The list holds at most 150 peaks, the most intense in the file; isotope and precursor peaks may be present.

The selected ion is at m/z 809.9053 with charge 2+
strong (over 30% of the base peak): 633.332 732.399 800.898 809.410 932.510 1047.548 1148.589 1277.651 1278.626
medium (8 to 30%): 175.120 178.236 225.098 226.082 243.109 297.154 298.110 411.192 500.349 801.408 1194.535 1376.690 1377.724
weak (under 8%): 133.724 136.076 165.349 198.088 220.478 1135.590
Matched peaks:
y1	175.120
y7	633.332
y8	732.399
y10	932.510
y11	1047.548
y12	1148.589
y13	1277.651
y14	1376.690
b2	243.109
b2-18	225.098
b2-17	226.082
precursor-18^2+	800.898
ID: QNVETDSLVGSVGSAR
Estimated confidence: 99%
Calculated mass: 1617.7958 Da
Precursor error: +0.1 ppm
Share of listed intensity explained: 58%
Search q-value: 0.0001
Order not fixed by the main ion series: Q1-N2, S7-L8, G10-A15

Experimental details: The study covers Spodoptera frugiperda and Trichoplusia ni. Recorded for this sample: strain: High Five; material: cells; extract: tryptic peptides, high pH reversed-phase prefractionated; method: MaxQuant Andromeda peak list, HCD FTMS. Protein cleavage by trypsin. Peaks come from MaxQuant's processed lists, in which most multiply charged fragments are given as 1+.